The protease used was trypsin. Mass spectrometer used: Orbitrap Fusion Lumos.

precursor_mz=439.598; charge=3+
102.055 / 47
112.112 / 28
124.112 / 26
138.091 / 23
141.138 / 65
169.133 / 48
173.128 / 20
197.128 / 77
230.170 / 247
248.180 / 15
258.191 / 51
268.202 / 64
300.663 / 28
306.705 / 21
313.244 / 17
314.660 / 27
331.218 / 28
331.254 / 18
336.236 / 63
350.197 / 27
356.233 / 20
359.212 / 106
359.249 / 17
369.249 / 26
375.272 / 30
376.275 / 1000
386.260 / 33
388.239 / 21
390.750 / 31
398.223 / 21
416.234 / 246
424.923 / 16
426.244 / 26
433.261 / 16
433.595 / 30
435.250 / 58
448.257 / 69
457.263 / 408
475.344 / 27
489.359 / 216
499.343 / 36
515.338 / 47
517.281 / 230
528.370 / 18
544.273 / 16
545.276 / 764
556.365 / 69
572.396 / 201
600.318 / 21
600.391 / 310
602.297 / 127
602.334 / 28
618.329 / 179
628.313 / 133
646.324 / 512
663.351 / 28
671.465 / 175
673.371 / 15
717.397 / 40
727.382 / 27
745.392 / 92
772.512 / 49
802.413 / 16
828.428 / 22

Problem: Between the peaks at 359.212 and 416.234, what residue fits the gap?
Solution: Here the gap is 57.022, a match for glycine (G) with its residue mass of 57.021.

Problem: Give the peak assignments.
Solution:
mz,ion
102.055,E immonium
169.133,internal-T[Dehydrated]L-CO
197.128,internal-T[Dehydrated]L
230.170,whole tag
331.218,a(1)
336.236,y(4)^2
359.212,b(1)
359.249,y(1)-NH3
376.275,y(1)
388.239,a(2)
398.223,b(2)-H2O
416.234,b(2)
433.595,precursor-H2O^3
489.359,y(2)
517.281,a(3)
545.276,b(3)
572.396,y(3)
618.329,a(4)
628.313,b(4)-H2O
646.324,b(4)
671.465,y(4)
717.397,a(5)
727.382,b(5)-H2O
745.392,b(5)
772.512,y(5)
828.428,b(6)

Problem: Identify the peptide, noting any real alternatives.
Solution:
  [TMT6plex]-EGETVT[Dehydrated]LK[TMT6plex] (prob. 90%)

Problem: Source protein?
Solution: Myomesin 2 (Myom2, Q14BI5), residues 291 to 298.

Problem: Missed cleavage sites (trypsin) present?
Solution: Missed cleavages: none.

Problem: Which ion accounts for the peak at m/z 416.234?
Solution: Ion: b(2). m/z: 416.234. Corresponds to the first 2 residues (EG), charge 1+.